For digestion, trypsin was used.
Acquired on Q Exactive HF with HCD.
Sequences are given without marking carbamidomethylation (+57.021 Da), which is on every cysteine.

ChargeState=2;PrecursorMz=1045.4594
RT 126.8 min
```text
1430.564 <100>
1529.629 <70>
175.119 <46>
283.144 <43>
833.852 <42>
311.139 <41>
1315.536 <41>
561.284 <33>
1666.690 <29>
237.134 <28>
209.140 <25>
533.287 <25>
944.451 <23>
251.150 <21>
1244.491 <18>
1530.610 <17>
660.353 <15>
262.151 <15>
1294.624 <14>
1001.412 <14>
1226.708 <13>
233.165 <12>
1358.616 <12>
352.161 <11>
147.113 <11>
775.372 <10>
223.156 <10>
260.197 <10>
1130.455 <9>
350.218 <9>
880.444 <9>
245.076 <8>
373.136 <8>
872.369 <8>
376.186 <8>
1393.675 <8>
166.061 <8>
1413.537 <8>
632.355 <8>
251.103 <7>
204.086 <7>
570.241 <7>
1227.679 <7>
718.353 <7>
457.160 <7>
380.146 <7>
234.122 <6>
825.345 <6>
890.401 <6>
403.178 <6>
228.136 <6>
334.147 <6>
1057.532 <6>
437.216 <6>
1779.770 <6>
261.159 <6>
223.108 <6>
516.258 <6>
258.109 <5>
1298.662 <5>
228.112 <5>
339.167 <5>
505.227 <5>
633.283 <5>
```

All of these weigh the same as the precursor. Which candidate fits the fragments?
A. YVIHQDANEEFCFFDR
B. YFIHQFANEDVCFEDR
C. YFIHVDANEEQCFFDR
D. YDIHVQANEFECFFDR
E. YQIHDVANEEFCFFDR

YFIHVDANEEQCFFDR (C).

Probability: 0.99
Fragment assignments: 175.119 (y1) | 209.140 (internal HV-CO) | 223.156 (internal IH-CO) | 233.165 (internal FI-CO) | 237.134 (internal HV) | 251.150 (internal IH) | 258.109 (internal EQ) | 261.159 (internal FI) | 283.144 (a2) | 311.139 (b2) | 350.218 (internal IHV) | 352.161 (internal HVD) | 373.136 (internal NEE) | 437.216 (y3) | 533.287 (a4) | 561.284 (b4) | 632.355 (a5) | 660.353 (b5) | 775.372 (b6) | 825.345 (y13-NH3 2+) | 833.852 (y13 2+) | 872.369 (y6) | 890.401 (y14 2+) | 1001.412 (y7) | 1130.455 (y8) | 1244.491 (y9) | 1315.536 (y10) | 1413.537 (y11-NH3) | 1430.564 (y11) | 1529.629 (y12) | 1666.690 (y13) | 1779.770 (y14)